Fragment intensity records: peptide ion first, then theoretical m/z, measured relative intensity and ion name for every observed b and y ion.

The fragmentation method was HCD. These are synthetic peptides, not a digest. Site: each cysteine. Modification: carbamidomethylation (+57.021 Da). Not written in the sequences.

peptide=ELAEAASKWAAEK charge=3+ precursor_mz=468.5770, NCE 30
147.113	38	y_1+
243.134	8	b_2+
276.155	13	y_2+
347.193	12	y_3+
366.706	3	y_6++
410.222	16	y_7++
418.230	20	y_4+
445.740	35	y_8++
481.259	99	y_9++
545.780	45	y_10++
581.299	100	y_11++
604.309	29	y_5+
637.841	3	y_12++
732.404	8	y_6+
819.436	24	y_7+
890.473	12	y_8+
961.510	15	y_9+

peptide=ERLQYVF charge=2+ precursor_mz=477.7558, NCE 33
166.086	46	y_1+
264.150	6	b_4++
265.155	5	y_2+
286.151	2	b_2+
345.682	2	b_5++
399.235	2	b_3+
527.294	60	b_4+
690.357	100	b_5+
789.425	34	b_6+

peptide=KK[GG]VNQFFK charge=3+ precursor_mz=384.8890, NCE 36
147.113	100	y_1+
235.658	4	b_3++
294.181	91	y_2+
342.179	9	y_5++
371.240	14	b_2+
441.250	30	y_3+
470.309	16	b_3+
569.308	9	y_4+
683.351	13	y_5+
782.420	8	y_6+

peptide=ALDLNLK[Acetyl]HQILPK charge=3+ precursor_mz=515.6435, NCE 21
185.128	10	b_2+
244.166	3	y_2+
300.155	3	b_3+
509.824	2	y_8++
566.846	6	y_9++
623.388	11	y_10++
680.901	100	y_11++
735.451	1	y_6+
737.443	7	y_12++

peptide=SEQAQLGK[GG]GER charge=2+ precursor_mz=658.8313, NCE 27
175.119	10	y_1+
217.082	21	b_2+
345.140	34	b_3+
361.183	23	y_3+
416.178	23	b_4+
544.236	17	b_5+
550.794	33	y_9++
603.321	13	y_4+
615.315	4	y_10++
657.320	23	b_6+
660.342	100	y_5+
714.342	6	b_7+
773.426	73	y_6+
901.485	57	y_7+
956.480	10	b_8+
972.522	77	y_8+
1100.581	17	y_9+
1142.544	6	b_10+

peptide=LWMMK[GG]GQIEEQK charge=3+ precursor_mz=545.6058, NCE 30
147.113	25	y_1+
275.171	28	y_2+
300.171	100	b_2+
323.674	2	y_5++
404.214	20	y_3+
431.211	19	b_3+
533.257	57	y_4+
537.283	55	y_8++
562.252	6	b_4+
602.803	60	y_9++
646.341	48	y_5+
668.323	75	y_10++
761.363	26	y_11++
774.399	10	y_6+
804.390	6	b_5+
831.421	91	y_7+
861.411	2	b_6+
989.470	5	b_7+
1073.559	24	y_8+
1204.599	10	y_9+

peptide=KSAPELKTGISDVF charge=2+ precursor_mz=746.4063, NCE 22
166.086	4	y_1+
216.134	6	b_2+
265.155	5	y_2+
287.171	17	b_3+
467.214	2	y_4+
513.267	7	b_5+
556.819	3	b_11++
603.324	8	y_11++
614.333	38	b_12++
626.351	13	b_6+
637.319	2	y_6+
638.843	3	y_12++
663.867	100	b_13++
754.446	4	b_7+
855.493	2	b_8+
866.462	4	y_8+
979.546	3	y_9+
1025.599	7	b_10+
1112.631	2	b_11+
1205.641	15	y_11+
1276.678	3	y_12+
1363.710	4	y_13+

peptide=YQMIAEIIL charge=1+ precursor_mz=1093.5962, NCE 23
292.129	5	b_2+
423.170	14	b_3+
536.254	14	b_4+
607.291	9	b_5+
736.333	53	b_6+
849.417	100	b_7+
962.502	51	b_8+

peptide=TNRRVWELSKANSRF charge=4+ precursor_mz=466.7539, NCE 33
166.086	28	y_1+
264.654	9	b_4++
297.653	2	y_5++
322.187	5	y_2+
361.701	9	y_6++
405.217	7	y_7++
407.228	9	b_6++
409.219	44	y_3+
424.239	5	b_10+++
447.918	40	b_11+++
461.759	9	y_8++
471.749	91	b_7++
485.932	2	b_12+++
523.262	100	y_4+
526.280	9	y_9++
528.300	40	b_4+
550.306	7	y_13+++
571.807	67	b_9++
594.299	93	y_5+
619.320	5	y_10++
635.854	60	b_10++
671.373	5	b_11++
722.394	9	y_6+
809.426	7	y_7+

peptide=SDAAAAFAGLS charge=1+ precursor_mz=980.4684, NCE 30
203.066	6	b_2+
274.103	24	b_3+
345.140	43	b_4+
347.193	5	y_4+
416.178	77	b_5+
487.215	100	b_6+
494.261	8	y_5+
634.283	55	b_7+
705.320	20	b_8+
762.342	24	b_9+

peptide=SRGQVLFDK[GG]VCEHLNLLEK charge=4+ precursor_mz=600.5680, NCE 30
147.113	17	y_1+
215.114	2	b_4++
244.140	4	b_2+
264.648	6	b_5++
276.155	11	y_2+
321.190	7	b_6++
389.239	8	y_3+
429.220	39	b_4+
433.758	3	y_7++
499.601	5	y_11+++
502.324	4	y_4+
528.289	100	b_5+
537.943	7	y_12+++
573.307	4	b_9++
578.295	11	y_9++
586.966	19	y_13+++
595.302	4	b_14+++
616.366	9	y_5+
624.661	3	y_14+++
627.829	20	y_10++
633.316	4	b_15+++
641.373	54	b_6+
671.011	3	b_16+++
708.705	2	b_17+++
729.451	9	y_6+
748.898	25	y_11++
788.441	12	b_7+
806.412	53	y_12++
835.907	3	b_13++
866.509	7	y_7+
879.946	78	y_13++
903.468	7	b_8+
936.488	11	y_14++
949.471	6	b_15++
995.552	4	y_8+
1006.013	3	b_16++
1155.583	11	y_9+
1254.651	5	y_10+

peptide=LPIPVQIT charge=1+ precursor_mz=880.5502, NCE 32
120.066	13	y_1+
211.144	44	b_2+
324.228	16	b_3+
361.208	24	y_3+
421.281	12	b_4+
520.349	12	b_5+
557.329	100	y_5+
648.408	40	b_6+
670.413	6	y_6+
761.492	15	b_7+
767.466	4	y_7+